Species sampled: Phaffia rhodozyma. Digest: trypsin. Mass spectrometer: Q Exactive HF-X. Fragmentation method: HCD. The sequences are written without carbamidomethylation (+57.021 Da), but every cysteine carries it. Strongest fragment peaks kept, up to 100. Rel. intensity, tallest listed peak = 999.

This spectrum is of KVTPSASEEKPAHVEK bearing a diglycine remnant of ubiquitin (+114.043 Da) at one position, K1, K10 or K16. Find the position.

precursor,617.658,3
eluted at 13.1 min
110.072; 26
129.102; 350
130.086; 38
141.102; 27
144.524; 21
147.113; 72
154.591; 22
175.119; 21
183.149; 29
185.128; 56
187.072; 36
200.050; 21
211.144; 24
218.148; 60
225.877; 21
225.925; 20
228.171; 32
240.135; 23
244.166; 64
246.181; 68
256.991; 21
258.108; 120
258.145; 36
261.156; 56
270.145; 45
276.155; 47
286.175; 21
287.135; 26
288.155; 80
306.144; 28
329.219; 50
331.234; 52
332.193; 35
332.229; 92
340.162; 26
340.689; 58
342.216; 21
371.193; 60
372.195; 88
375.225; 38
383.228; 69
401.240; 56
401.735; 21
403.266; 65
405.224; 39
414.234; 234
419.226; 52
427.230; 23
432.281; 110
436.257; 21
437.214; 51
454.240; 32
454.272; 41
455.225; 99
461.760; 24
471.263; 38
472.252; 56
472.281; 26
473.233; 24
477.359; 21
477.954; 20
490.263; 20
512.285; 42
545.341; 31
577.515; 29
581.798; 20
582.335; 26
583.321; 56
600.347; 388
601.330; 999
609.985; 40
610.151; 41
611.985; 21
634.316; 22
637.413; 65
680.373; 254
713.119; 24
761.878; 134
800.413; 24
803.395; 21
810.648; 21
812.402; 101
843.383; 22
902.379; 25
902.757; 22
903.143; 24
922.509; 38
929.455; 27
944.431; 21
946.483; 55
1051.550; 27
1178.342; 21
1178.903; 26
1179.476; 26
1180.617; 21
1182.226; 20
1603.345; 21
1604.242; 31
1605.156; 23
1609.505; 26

Take y1 at 147.113, y6^2 at 340.689 and y6 at 680.373: this evidence fits K10 and not K16. On the basis of b3 at 329.219, y13^2 at 761.878 and y14^2 at 812.402, the site that fits is K10, not K1. K10 is the site: KVTPSASEEK(gg)PAHVEK.

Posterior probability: 99%
Fragment matches: {"129.102": "y1-H2O", "680.373": "y6", "761.878": "y13^2", "812.402": "y14^2", "147.113": "y1", "340.689": "y6^2", "583.321": "y5", "437.214": "internal AHVE", "329.219": "b3", "276.155": "y2", "512.285": "y4", "405.224": "internal PAHV", "130.086": "y1-NH3", "375.225": "y3", "922.509": "y7", "258.145": "y2-H2O", "228.171": "b2", "929.455": "b9", "1051.550": "y8", "110.072": "imm(H)", "211.144": "b2-NH3", "461.760": "y7^2", "800.413": "b8", "634.316": "y10^2", "611.985": "precursor-NH3^3", "803.395": "y14-H2O^2", "581.798": "y9-H2O^2"}